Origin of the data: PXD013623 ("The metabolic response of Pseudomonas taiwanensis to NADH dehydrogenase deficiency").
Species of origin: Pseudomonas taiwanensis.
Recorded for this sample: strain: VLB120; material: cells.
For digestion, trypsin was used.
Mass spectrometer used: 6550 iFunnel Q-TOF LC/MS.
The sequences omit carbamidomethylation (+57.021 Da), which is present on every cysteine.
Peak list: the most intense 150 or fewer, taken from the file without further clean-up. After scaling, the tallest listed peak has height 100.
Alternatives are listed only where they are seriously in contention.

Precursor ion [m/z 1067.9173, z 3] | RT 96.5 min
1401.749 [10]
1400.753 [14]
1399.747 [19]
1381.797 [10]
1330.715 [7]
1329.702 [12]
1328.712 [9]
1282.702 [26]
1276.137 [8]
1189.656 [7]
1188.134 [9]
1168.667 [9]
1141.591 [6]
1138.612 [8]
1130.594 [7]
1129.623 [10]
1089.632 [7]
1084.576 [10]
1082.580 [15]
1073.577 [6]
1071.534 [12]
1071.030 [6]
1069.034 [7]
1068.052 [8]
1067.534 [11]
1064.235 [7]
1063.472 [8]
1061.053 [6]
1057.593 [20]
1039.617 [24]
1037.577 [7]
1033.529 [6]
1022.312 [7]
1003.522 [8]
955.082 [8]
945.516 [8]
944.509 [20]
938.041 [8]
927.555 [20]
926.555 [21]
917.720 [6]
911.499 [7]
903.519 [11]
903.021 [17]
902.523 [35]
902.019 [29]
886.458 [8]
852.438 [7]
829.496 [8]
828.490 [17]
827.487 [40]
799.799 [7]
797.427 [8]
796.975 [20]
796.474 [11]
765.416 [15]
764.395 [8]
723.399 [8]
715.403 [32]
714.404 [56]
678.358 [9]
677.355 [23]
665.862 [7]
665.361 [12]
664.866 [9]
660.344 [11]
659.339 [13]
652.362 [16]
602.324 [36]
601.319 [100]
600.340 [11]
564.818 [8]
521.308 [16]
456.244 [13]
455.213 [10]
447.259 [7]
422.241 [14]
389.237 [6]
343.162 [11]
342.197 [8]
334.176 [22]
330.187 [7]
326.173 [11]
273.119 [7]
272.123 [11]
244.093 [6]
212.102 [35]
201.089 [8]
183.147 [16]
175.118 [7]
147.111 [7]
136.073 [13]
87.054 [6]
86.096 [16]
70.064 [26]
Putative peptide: YLGLTEPGIIAAEAPNPIVNELVILPDIEK [0.99]
Elemental formula: C148H241N33O45 | Calculated monoisotopic mass: 3200.7584 Da | Mass error: -8.9 ppm | Intensity explained: 65% | Cleavages seen: 16 of 29 | Precursor neutral mass: 3200.730 Da
Ion assignments: Imm-P (70.064), Imm-L/I (86.096), Imm-N (87.054), Imm-Y (136.073), y1 (147.111), AE internal (201.089), PN internal (212.102), NE internal (244.093), AAE internal (272.123), LPD internal (326.173), b3 (334.176), VNE internal (343.162), y3 (389.237), PNPI internal (422.241), b4 (447.259), PDIE internal (455.213), IVNE internal (456.244), PNPIV internal (521.308), y5 (601.319), y5 isotope (602.324), b6-H2O (659.339), b6-H2O isotope (660.344), b6 (677.355), b6 isotope (678.358), y6 (714.404), y6 isotope (715.403), y14++ (796.474), y7 (827.487), y7 isotope (828.490), y7 2nd isotope (829.496), y16++ (902.019), y16++ isotope (902.523), y16++ 2nd isotope (903.021), y16++ 3rd isotope (903.519), y8 (926.555), y8 isotope (927.555), b9 (944.509), b9 isotope (945.516), y19++ (1037.577), b10 (1057.593), y21++ (1129.623), b13 (1328.712), y12 (1381.797), b14 (1399.747), b14 isotope (1400.753), b14 2nd isotope (1401.749)